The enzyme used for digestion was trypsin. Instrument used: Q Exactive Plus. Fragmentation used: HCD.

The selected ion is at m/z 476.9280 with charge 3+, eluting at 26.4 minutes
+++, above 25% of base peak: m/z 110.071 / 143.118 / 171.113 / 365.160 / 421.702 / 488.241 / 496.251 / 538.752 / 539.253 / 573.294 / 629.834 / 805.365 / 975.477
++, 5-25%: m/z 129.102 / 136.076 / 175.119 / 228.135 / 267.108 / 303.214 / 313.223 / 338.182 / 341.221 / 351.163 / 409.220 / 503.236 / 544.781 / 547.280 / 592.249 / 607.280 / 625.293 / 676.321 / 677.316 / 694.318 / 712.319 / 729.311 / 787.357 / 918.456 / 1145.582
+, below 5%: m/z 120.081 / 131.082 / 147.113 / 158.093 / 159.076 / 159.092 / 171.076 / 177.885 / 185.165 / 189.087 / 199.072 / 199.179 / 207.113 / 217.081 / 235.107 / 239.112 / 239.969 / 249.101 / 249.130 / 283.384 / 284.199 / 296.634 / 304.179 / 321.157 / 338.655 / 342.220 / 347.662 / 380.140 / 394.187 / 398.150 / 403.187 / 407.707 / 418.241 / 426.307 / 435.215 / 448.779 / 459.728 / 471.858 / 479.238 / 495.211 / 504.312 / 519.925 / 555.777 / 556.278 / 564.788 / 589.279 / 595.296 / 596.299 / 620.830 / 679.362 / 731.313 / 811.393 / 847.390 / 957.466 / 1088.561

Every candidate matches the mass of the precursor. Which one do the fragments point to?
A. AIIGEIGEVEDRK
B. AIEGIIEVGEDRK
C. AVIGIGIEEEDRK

C

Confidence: confident, 99%
Peak labels:
  143.118 a2+
  805.365 y6+
  975.477 y8+
  171.113 b2+
  573.294 y10++
  629.834 y11++
  488.241 y8++
  676.321 y5+
  544.781 y9++
  313.223 a4+
  341.221 b4+
  303.214 y2+
  547.280 y4+
  1145.582 y10+
  787.357 y6-H2O+
  918.456 y7+
  129.102 y1-H2O+
  228.135 int(GIG)
  418.241 y3+
  479.238 y8-H2O++
  147.113 y1+
  459.728 y7++
  403.187 y6++
  284.199 b3+
  620.830 y11-H2O++
  564.788 y10-NH3++
  679.362 y12++
  394.187 y6-H2O++
  1088.561 y9+
  957.466 y8-H2O+